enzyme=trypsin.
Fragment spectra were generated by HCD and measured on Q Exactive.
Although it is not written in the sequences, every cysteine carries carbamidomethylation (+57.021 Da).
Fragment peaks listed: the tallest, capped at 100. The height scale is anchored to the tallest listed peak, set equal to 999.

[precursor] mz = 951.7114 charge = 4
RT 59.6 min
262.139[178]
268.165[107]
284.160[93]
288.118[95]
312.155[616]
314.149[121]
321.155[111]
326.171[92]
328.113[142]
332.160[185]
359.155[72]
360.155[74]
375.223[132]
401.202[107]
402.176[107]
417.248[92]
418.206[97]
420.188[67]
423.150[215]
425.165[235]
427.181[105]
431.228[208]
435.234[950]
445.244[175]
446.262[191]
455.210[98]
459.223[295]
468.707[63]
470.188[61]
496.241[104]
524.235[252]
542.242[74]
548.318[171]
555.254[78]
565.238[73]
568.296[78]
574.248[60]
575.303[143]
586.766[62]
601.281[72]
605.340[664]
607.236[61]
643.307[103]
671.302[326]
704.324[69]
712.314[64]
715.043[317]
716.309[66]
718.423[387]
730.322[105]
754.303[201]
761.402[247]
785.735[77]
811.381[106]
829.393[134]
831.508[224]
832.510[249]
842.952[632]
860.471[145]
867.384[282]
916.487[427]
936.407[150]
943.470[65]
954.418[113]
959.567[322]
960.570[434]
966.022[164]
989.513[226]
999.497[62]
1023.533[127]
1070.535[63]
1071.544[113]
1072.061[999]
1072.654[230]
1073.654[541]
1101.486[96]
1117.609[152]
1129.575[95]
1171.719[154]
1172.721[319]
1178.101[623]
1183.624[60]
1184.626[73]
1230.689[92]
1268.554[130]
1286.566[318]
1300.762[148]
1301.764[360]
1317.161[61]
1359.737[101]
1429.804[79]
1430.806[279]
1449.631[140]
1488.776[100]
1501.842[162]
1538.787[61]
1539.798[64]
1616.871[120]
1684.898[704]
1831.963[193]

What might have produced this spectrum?
YSGDPSFISFAGGYPDPDVFPVEELKEVSVEALDK (confidence 0.99)

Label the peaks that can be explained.
y19++ (1072.061); y15+ (1684.898); y15++ (842.952); y21++ (1178.101); internal PDV (312.155); y16++ (916.487); internal PDPDVF (671.302); b13+ (1286.566); y19+++ (715.043); internal PDVF (459.223); b8+ (867.384); internal PDPDV (524.235); y7+ (761.402); internal PDPD (425.165); y9+ (989.513); b4+ (423.150); b7+ (754.303); y16+ (1831.963); y4+ (446.262); internal PSF (332.160); y2+ (262.139); internal PSFI (445.244); y17++ (966.022); y10+ (1117.609); b9-H2O+ (936.407); y8+ (860.471); y5+ (575.303); internal DPD (328.113); b14+ (1449.631); y3+ (375.223); b13-H2O+ (1268.554); y18++ (1023.533); internal PSF-H2O (314.149); b9+ (954.418); internal DPDV (427.181); y12+ (1359.737); y13+ (1488.776); internal PVEE (455.210); b10+ (1101.486); y20++ (1129.575); internal PVE (326.171); y11+ (1230.689); internal PVEEL (568.296); y21+++ (785.735); b6+ (607.236)

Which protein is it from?
Aminotransferase, class I (COPRO5265_0556, B5Y814, Coprothermobacter proteolyticus), residues 25 to 59.

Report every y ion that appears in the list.
y2, y3, y4, y5, y7, y8, y9, y10, y11, y12, y13, y15, y16, y17, y18, y19, y20 and y21.

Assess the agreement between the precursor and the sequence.
The calculated m/z comes out at 951.7108, for an error of +0.6 ppm.

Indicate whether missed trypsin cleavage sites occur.
missed=1; after K26.